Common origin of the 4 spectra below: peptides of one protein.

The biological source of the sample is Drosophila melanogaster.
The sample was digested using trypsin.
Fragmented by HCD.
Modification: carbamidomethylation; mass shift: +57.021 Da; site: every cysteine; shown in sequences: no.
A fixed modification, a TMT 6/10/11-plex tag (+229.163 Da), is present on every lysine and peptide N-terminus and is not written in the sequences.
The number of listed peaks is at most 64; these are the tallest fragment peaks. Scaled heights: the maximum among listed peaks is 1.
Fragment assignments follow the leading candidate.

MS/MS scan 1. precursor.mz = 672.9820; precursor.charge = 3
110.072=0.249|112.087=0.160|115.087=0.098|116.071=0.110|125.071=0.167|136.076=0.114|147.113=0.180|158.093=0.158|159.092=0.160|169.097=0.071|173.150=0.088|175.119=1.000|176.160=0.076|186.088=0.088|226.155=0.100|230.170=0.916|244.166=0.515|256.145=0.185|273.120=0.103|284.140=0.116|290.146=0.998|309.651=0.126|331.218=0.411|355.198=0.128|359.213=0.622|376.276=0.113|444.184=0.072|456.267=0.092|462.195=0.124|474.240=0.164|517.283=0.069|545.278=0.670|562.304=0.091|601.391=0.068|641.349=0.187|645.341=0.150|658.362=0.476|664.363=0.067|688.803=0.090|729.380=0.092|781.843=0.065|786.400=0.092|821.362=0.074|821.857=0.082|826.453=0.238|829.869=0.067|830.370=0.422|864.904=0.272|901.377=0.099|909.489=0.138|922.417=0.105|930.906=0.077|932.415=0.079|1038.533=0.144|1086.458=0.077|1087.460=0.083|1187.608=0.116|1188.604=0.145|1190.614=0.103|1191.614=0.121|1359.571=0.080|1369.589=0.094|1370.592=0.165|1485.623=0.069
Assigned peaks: 175.119 -> y1+ +R, 290.146 -> y2+ +D, 462.195 -> y4+ +GD, 309.651 -> y5++ +R, 829.869 -> y15++, 359.213 -> b1+ +E, 456.267 -> b2+ +P, 729.380 -> b4+ +WS, 786.400 -> b5+ +G, 158.093 -> y1-NH3+, 273.120 -> y2-NH3+, 444.184 -> y4-H2O+, 901.377 -> y8-NH3+, 1086.458 -> y10-NH3+, 821.362 -> y15-NH3++, 331.218 -> a1+, 112.087 -> immonium R-NH3, 159.092 -> immonium W, 230.170 -> whole tag, 821.857 -> y15-NH3++ M+1, 1087.460 -> y10-NH3+ M+1
Leading candidate: EPWSGQNAGQDRGDDR
Probability correct: 99%
Not ruled out: none close

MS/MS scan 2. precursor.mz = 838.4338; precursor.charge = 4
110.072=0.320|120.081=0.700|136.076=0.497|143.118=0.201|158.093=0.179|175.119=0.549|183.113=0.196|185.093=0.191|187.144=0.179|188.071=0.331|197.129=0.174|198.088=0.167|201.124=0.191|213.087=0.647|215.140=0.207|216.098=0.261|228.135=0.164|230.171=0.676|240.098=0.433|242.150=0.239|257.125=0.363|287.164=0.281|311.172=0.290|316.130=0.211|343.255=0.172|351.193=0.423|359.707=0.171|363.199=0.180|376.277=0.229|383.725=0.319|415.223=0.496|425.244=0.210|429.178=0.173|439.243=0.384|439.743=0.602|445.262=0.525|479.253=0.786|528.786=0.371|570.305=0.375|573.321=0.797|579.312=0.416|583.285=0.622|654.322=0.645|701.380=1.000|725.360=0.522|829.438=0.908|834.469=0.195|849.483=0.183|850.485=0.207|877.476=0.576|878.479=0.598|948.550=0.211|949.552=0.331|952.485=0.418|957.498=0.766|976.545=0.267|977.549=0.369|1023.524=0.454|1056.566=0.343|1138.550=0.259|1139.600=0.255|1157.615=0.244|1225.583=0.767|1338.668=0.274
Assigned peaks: 175.119 -> y1+ +R, 363.199 -> y3+ +TS, 583.285 -> y5+ +GY, 654.322 -> y6+ +A, 725.360 -> y7+ +A, 952.485 -> y9+ +LN, 1023.524 -> y10+ +A, 1138.550 -> y11+ +D, 1225.583 -> y12+ +S, 1338.668 -> y13+ +I, 445.262 -> b2+ +SQ, 573.321 -> b3+ +Q, 701.380 -> b4+ +Q, 829.438 -> b5+ +Q, 957.498 -> b6+ +Q, 1056.566 -> b7+ +V, 1157.615 -> b8+ +T, 158.093 -> y1-NH3+, 1139.600 -> b8-H2O+, 183.113 -> VT-H2O internal, 187.144 -> TL-CO internal, 197.129 -> TL-H2O internal, 198.088 -> QS-H2O internal, 201.124 -> VT internal, 215.140 -> TL internal, 216.098 -> QS internal, 228.135 -> QV internal, 242.150 -> LQ internal, 257.125 -> QQ internal, 136.076 -> immonium Y, 230.171 -> whole tag
Leading candidate: SQQQQQVTLAAGLQSSQISDALNAAGYTSR
Probability correct: 99%
Not ruled out: none close

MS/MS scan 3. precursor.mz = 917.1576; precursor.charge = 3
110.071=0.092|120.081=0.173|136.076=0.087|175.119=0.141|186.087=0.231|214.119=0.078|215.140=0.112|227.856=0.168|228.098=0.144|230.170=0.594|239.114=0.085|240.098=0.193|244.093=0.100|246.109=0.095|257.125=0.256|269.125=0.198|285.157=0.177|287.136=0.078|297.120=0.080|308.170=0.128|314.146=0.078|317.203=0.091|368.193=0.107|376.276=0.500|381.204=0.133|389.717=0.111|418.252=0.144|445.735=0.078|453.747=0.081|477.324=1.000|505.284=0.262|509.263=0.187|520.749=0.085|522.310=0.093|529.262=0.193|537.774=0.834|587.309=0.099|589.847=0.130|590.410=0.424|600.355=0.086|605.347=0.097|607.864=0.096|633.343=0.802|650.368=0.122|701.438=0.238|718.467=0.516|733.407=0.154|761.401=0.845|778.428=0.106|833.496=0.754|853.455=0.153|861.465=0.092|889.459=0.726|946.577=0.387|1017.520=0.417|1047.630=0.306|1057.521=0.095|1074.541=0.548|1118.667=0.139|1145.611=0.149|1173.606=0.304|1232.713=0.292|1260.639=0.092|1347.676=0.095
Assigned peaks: 376.276 -> y1+ +K, 477.324 -> y2+ +T, 590.410 -> y3+ +L, 718.467 -> y4+ +Q, 833.496 -> y5+ +D, 946.577 -> y6+ +I, 1047.630 -> y7+ +T, 1118.667 -> y8+ +A, 1232.713 -> y9+ +N, 317.203 -> b1+ +S, 418.252 -> b2+ +T, 505.284 -> b3+ +S, 633.343 -> b4+ +Q, 761.401 -> b5+ +Q, 889.459 -> b6+ +Q, 1017.520 -> b7+ +Q, 1074.541 -> b8+ +G, 1173.606 -> b9+ +V, 1260.639 -> b10+ +S, 1347.676 -> b11+ +S, 701.438 -> y4-NH3+, 1057.521 -> b8-NH3+, 605.347 -> a4+, 733.407 -> a5+, 861.465 -> a6+, 1145.611 -> a9+, 186.087 -> QG internal, 214.119 -> VN internal, 215.140 -> TI internal, 228.098 -> SSA-H2O internal, 244.093 -> DQ internal, 246.109 -> SSA internal, 257.125 -> QQ internal, 269.125 -> NAT-H2O internal, 285.157 -> QGV internal, 287.136 -> NAT internal, 314.146 -> QQG internal, 230.170 -> whole tag
Leading candidate: STSQQQQGVSSAVNATIDQLTK
Probability correct: 90%
Not ruled out: none close

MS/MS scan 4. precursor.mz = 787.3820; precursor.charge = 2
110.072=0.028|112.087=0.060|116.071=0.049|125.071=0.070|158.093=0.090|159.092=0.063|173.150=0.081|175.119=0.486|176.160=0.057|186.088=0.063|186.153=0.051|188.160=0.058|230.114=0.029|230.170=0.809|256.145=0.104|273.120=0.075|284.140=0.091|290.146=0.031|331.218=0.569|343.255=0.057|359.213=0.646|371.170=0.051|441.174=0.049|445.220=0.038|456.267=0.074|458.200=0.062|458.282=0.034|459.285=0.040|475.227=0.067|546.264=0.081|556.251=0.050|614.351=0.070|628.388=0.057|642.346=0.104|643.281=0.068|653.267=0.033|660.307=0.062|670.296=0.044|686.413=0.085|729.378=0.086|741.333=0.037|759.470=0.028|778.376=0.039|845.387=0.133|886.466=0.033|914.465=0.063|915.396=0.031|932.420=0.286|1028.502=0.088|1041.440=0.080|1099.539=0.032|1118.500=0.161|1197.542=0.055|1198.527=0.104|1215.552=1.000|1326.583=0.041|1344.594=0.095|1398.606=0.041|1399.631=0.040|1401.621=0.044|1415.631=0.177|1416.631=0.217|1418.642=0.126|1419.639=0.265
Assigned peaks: 175.119 -> y1+ +R, 290.146 -> y2+ +D, 475.227 -> y4+ +GQ, 546.264 -> y5+ +A, 660.307 -> y6+ +N, 845.387 -> y8+ +GQ, 932.420 -> y9+ +S, 1118.500 -> y10+ +W, 1215.552 -> y11+ +P, 359.213 -> b1+ +E, 456.267 -> b2+ +P, 642.346 -> b3+ +W, 729.378 -> b4+ +S, 914.465 -> b6+ +GQ, 1028.502 -> b7+ +N, 1099.539 -> b8+ +A, 158.093 -> y1-NH3+, 273.120 -> y2-NH3+, 458.200 -> y4-NH3+, 643.281 -> y6-NH3+, 915.396 -> y9-NH3+, 1197.542 -> y11-H2O+, 1198.527 -> y11-NH3+, 331.218 -> a1+, 614.351 -> a3+, 886.466 -> a6+, 778.376 -> precursor-H2O++, 186.088 -> GQ internal, 256.145 -> PW-CO internal, 284.140 -> PW internal, 371.170 -> PWS internal, 556.251 -> PWSGQ internal, 670.296 -> PWSGQN internal, 112.087 -> immonium R-NH3, 159.092 -> immonium W, 230.170 -> whole tag
Leading candidate: EPWSGQNAGQDR
Probability correct: 99%
Not ruled out: none close

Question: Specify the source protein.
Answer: Protein lingerer (lig, Q86S05).

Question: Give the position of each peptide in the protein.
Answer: EPWSGQNAGQDR (204-215), EPWSGQNAGQDRGDDR (204-219), SQQQQQVTLAAGLQSSQISDALNAAGYTSR (642-671), STSQQQQGVSSAVNATIDQLTK (672-693).

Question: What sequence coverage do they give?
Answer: Residue count: 68 covered of 1375 total (5%).